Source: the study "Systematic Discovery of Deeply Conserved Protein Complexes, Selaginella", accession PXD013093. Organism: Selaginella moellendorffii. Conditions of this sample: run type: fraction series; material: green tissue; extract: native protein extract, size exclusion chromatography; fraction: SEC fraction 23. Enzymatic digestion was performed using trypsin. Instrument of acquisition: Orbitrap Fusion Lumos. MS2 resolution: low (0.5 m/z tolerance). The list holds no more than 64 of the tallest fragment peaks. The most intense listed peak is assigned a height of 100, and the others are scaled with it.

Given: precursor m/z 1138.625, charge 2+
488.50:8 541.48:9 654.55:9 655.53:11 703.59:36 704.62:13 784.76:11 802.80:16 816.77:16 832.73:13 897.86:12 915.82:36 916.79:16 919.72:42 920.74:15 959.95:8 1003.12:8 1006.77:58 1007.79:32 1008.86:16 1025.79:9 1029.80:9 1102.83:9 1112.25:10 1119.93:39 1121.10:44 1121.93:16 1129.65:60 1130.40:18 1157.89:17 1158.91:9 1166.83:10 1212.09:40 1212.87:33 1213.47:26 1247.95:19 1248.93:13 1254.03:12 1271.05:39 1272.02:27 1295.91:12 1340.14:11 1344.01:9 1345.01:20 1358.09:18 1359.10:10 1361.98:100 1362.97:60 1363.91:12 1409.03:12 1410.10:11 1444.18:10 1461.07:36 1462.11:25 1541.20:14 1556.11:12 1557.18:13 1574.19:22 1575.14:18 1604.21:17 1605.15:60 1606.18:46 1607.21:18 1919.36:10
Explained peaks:
ion	m/z
y4	488.50
y6 or b6	703.59
b7	816.77
y7	832.73
b8-H2O	897.86
b8	915.82
b8 isotope	916.79
y8	919.72
y8 isotope	920.74
y9	1006.77
y9 isotope	1007.79
b9	1029.80
y10-NH3	1102.83
y10	1119.93
prec-H2O++	1129.65
b10	1157.89
b10 isotope	1158.91
y11	1247.95
y11 isotope	1248.93
b11-NH3	1254.03
b11	1271.05
b11 isotope	1272.02
y12-H2O	1344.01
y12-NH3	1345.01
b12	1358.09
b12 isotope	1359.10
y12	1361.98
y12 isotope	1362.97
y13	1461.07
y13 isotope	1462.11
b14-H2O or y14-H2O	1556.11
b14-NH3 or y14-NH3	1557.18
y14 or b14	1574.19
Potential peptides:
#1 IFISELLVNQLSSESQEVIK, 99%
Calculated monoisotopic mass: 2275.2311 Da
Intensity explained: 61%
Neutral mass: 2275.235 Da